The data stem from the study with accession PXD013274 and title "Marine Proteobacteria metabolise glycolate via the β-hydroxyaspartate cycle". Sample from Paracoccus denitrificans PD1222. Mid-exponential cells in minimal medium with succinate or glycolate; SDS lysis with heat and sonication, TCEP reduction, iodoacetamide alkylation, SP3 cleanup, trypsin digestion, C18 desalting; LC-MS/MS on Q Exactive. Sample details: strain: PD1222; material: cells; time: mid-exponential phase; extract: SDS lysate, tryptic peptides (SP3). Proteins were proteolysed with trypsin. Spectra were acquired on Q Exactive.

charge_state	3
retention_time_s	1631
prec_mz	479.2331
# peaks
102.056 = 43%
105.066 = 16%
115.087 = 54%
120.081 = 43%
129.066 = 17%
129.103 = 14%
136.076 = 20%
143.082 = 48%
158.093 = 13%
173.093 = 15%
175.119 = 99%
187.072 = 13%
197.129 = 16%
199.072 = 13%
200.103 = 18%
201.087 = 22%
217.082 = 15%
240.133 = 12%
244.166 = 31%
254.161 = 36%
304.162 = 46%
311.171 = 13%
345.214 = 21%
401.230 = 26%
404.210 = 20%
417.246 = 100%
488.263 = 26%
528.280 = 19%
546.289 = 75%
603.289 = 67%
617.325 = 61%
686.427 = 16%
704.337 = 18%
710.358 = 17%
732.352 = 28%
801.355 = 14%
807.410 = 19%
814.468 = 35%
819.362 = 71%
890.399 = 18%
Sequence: RPFSDTDAEIER (confidence 99%)
Mods: none
Theoretical neutral mass: 1434.6739 Da
Bonds covered: 10 of 11
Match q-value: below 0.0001
Protein's organism: Paracoccus denitrificans
Residues whose order the peaks leave open: R1-P2
Fragment assignments: 102.056 imm. E, 120.081 imm. F, 158.093 y1-NH3, 173.093 int(AE-CO), 175.119 y1, 187.072 int(DA), 199.072 int(DT-H2O), 201.087 int(AE), 217.082 int(DT), 254.161 b2, 304.162 y2, 401.230 b3, 417.246 y3, 488.263 b4, 528.280 y4-H2O, 546.289 y4, 603.289 b5, 617.325 y5, 704.337 b6, 732.352 y6, 801.355 b7-H2O, 819.362 b7, 890.399 b8